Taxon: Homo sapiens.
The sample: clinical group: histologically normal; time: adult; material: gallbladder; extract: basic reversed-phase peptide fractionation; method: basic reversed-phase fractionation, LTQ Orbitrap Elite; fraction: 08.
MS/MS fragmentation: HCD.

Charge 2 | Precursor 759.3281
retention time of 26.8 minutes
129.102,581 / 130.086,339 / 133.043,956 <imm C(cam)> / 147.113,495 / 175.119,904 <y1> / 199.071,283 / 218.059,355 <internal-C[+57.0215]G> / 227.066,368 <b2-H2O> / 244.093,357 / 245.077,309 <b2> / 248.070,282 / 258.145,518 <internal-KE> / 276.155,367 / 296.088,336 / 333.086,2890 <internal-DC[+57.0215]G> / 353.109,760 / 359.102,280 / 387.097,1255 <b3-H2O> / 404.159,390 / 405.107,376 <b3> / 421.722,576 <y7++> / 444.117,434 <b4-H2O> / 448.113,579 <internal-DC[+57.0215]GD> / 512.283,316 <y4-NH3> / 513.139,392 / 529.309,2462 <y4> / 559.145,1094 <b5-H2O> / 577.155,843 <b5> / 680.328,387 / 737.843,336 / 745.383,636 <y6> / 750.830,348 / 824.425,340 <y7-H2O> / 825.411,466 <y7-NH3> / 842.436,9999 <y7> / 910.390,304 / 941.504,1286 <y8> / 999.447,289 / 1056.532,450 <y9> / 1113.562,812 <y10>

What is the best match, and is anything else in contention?
EDC[+57.0215]GDVPSEPKER, high

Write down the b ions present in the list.
b2, b3 and b5.

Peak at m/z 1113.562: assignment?
Identity of m/z 1113.562: y10 - the last 10 residues (GDVPSEPKER), charge 1+.